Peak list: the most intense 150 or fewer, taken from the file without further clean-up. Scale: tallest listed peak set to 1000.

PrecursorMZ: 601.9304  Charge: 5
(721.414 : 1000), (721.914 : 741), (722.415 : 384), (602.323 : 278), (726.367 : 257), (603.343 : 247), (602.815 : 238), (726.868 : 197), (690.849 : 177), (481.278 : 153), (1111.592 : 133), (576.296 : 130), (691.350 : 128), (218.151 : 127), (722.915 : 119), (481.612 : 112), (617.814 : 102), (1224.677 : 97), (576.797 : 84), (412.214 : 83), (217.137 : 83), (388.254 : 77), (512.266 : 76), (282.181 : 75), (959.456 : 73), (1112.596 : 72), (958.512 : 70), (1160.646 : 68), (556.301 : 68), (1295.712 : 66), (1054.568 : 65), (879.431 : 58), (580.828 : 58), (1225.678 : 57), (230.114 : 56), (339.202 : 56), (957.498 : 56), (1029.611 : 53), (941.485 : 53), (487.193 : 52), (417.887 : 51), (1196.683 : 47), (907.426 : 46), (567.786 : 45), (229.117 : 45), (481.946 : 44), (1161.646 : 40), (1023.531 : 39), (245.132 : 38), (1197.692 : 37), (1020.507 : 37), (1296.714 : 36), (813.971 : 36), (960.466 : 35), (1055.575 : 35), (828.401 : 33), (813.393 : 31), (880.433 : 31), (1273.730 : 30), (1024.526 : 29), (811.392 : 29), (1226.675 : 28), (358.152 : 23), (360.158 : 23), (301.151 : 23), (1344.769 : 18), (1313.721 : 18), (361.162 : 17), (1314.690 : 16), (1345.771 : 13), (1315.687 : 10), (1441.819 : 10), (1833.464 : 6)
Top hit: HGYEKPTPIQTQAIPAIMSGRDLIGIAK
Match confidence: 99%
Modifications: none
Theoretical neutral mass: 3004.6168 Da
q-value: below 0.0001
Taxon: Mus musculus
Measured neutral mass: 3004.616 Da
Assigned peaks: [(217.137, "int IM-CO"), (218.151, "y2"), (229.117, "int DL"), (230.114, "int QT"), (245.132, "int IM"), (282.181, "int AIP"), (301.151, "int TQA"), (339.202, "int PIQ"), (358.152, "b3"), (388.254, "y4"), (481.278, "y14+++"), (481.612, "y14+++ 13C"), (481.946, "y14+++ 13C2"), (487.193, "b4"), (512.266, "b9++"), (567.786, "b10-NH3++"), (576.296, "b10++"), (576.797, "b10++ 13C"), (580.828, "y11++"), (617.814, "b11-H2O++"), (690.849, "b12++"), (691.350, "b12++ 13C"), (721.414, "y14++"), (721.914, "y14++ 13C"), (722.415, "y14++ 13C2"), (722.915, "y14++ 13C3"), (726.367, "b13++"), (726.868, "b13++ 13C"), (813.393, "b7"), (1023.531, "b9"), (1024.526, "b9 13C"), (1029.611, "y10"), (1160.646, "y11"), (1161.646, "y11 13C"), (1273.730, "y12"), (1344.769, "y13"), (1345.771, "y13 13C"), (1441.819, "y14")]

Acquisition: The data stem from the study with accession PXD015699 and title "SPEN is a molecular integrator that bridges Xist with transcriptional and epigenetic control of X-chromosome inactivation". The origin of the sample is Mus musculus. Sample conditions: material: nuclear extract; extract: GFP-trap immunoprecipitate. The enzyme used for digestion was trypsin. Mass spectrometer Q Exactive HF-X, fragmentation HCD.